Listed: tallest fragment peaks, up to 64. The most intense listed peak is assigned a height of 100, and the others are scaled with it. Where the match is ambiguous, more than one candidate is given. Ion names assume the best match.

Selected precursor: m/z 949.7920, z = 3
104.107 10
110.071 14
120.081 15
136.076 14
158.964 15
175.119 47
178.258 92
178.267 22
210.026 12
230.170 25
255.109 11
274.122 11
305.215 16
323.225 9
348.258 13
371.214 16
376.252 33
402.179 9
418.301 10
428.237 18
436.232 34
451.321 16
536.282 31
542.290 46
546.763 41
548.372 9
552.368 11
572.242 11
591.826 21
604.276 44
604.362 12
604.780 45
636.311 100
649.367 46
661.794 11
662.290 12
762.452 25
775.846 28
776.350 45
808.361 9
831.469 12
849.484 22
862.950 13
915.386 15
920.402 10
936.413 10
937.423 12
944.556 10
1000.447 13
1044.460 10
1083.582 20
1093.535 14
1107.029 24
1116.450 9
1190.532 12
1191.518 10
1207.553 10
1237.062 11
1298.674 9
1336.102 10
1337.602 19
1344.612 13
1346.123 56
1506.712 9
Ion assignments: immonium F at 120.081, immonium Y at 136.076, y1 at 175.119, internal C[+57.0215]L at 274.122, whole tag at 305.215, a1 at 348.258, b1 at 376.252, y3 at 436.232, b2 at 536.282, y9²⁺ at 546.763, y10²⁺ at 604.276, y10²⁺ iso1 at 604.780, y5 at 636.311, b3 at 649.367, y11²⁺ at 661.794, y11²⁺ iso1 at 662.290, b4 at 762.452, y13²⁺ at 775.846, y13²⁺ iso1 at 776.350, y7 at 808.361, b5-H2O at 831.469, b5 at 849.484, y8 at 936.413, y8 iso1 at 937.423, b6-H2O at 944.556, y10 at 1207.553
Peptide call: [+304.2071]-AC[+57.0215]LISLGYDVEN[+0.9840]DRQGDAEFNR
Confidence: 90%
Alternative assignments: nothing close
Formula: C114[13C]7H188N32[15N]2O43S
Monoisotopic mass: 2846.3466 Da
Error: +2.7 ppm
Matched intensity: 51%
Organism: Mus musculus
Precursor neutral mass: 2846.354 Da
Order taken from the database: L6-D9, V10-E11, G16-D17, A18-E19, F20-N21

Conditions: The sample derives from Mus musculus. For digestion, trypsin was used. Fragmentation: HCD; instrument: Orbitrap Fusion Lumos.